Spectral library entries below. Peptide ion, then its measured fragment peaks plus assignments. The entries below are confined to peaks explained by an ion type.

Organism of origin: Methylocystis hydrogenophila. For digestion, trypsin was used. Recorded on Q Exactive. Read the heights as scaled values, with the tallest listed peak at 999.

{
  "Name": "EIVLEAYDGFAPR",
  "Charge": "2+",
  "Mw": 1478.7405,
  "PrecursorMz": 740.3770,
  "ms2": [[102.056, 26, "a1"], [120.081, 78, "Imm-F"], [136.076, 36, "Imm-Y"], [175.119, 70, "y1"], [185.165, 199, "IV-CO internal"], [201.087, 22, "EA internal"], [213.160, 198, "IV internal"], [215.139, 896, "a2"], [225.123, 118, "b2-H2O"], [243.134, 999, "b2"], [255.145, 70, "y2-NH3"], [272.172, 182, "y2"], [296.161, 23, "LEA-H2O internal"], [314.172, 95, "LEA internal"], [324.192, 235, "b3-H2O"], [326.181, 26, "y3-NH3"], [342.203, 503, "b3"], [427.291, 30, "a4"], [437.275, 87, "b4-H2O"], [455.285, 63, "b4"], [490.279, 45, "y4"], [547.299, 555, "y5"], [566.317, 33, "b5-H2O"], [584.330, 29, "b5"], [655.368, 25, "b6"], [662.325, 250, "y6"], [825.389, 463, "y7"], [896.426, 795, "y8"], [1007.465, 98, "y9-H2O"], [1025.468, 810, "y9"], [1138.554, 697, "y10"], [1237.623, 322, "y11"]]
}
Reliability: confident